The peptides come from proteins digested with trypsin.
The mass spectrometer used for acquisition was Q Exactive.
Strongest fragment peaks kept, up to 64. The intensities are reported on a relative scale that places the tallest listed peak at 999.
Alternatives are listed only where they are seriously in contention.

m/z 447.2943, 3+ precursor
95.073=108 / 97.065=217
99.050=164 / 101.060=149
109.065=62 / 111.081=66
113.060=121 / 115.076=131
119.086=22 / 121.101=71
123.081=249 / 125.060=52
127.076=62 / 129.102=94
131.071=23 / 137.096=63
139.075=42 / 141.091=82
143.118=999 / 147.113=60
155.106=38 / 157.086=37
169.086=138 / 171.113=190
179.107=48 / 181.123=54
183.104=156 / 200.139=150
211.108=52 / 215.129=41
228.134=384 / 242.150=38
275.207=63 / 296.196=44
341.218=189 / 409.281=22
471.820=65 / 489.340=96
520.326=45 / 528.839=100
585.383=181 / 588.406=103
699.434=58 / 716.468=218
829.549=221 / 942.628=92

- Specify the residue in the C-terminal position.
  Residue: lysine (K).

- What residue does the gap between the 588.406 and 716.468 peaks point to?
  Gap 128.062: glutamine (Q), residue mass 128.059.

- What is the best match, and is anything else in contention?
  GILNLLQVTIKK
Estimated confidence: 0.99

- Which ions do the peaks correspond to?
  * 129.102 = y1-H2O
* 143.118 = a2
* 147.113 = y1
* 171.113 = b2
* 200.139 = internal LN-CO
* 228.134 = internal LN
* 242.150 = internal LQ
* 275.207 = y2
* 341.218 = internal ILN
* 471.820 = y8^2+
* 489.340 = y4
* 520.326 = y9-NH3^2+
* 528.839 = y9^2+
* 585.383 = y10^2+
* 588.406 = y5
* 699.434 = y6-NH3
* 716.468 = y6
* 829.549 = y7
* 942.628 = y8

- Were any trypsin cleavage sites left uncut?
  Cleavage was missed after K11, for a total of 1.

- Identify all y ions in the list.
  y1, y2, y4, y5, y6, y7, y8, y9 and y10.

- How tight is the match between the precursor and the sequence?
  Error in ppm: +0.9 (calculated m/z 447.2939).

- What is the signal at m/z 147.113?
  m/z 147.113 is assigned as y1, that is, the last residue (K), charge 1+.